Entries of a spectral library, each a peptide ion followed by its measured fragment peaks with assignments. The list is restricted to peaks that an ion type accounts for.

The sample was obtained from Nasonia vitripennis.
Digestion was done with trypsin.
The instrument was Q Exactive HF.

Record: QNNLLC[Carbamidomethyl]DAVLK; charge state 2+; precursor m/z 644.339
-----
101.071 = 2413 "a1"
129.102 = 10000 "y1-H2O"
130.086 = 3408 "y1-NH3"
147.112 = 6530 "y1"
226.081 = 2335 "b2-NH3"
243.107 = 2153 "b2"
260.196 = 3998 "y2"
340.124 = 6881 "b3-NH3"
359.264 = 1259 "y3"
430.300 = 1688 "y4"
446.170 = 1504 "internal C[Carbamidomethyl]DAV"
453.207 = 2290 "b4-NH3"
635.335 = 5292 "prec-H2O++"
705.358 = 6559 "y6"
818.443 = 5807 "y7"
911.398 = 1498 "b8-H2O"
931.528 = 1423 "y8"
1010.463 = 1932 "b9-H2O"
1045.568 = 2027 "y9"
-----
How sure: confident

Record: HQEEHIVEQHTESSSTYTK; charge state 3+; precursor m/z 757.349
-----
230.149 = 926 "y2-H2O"
248.159 = 3537 "y2"
249.097 = 1846 "b2-NH3"
266.124 = 3754 "b2"
331.136 = 1089 "b5++"
387.679 = 1684 "b6++"
411.221 = 1040 "y3"
501.732 = 1236 "b8++"
524.209 = 1080 "b4"
565.764 = 1506 "b9++"
570.762 = 1656 "y10++"
625.784 = 1268 "b10-NH3++"
626.275 = 1129 "y11-NH3++"
634.292 = 1445 "b10++"
634.793 = 1810 "y11++"
661.265 = 2124 "b5"
748.837 = 1080 "y13++"
749.345 = 1647 "b12++"
751.343 = 3742 "prec-H2O+++"
773.365 = 1920 "y7"
774.355 = 3186 "b6"
873.424 = 1923 "b7"
902.409 = 2649 "y8"
921.401 = 2053 "b16-H2O++"
993.942 = 1037 "y17-H2O++"
994.445 = 1500 "y17-NH3++"
1002.461 = 2564 "b8"
1002.957 = 3651 "y17++"
1003.456 = 10000 "y9"
1058.473 = 1744 "y18-NH3++"
1130.518 = 2684 "b9"
1140.514 = 2019 "y10"
1397.611 = 914 "y12"
-----
How sure: confident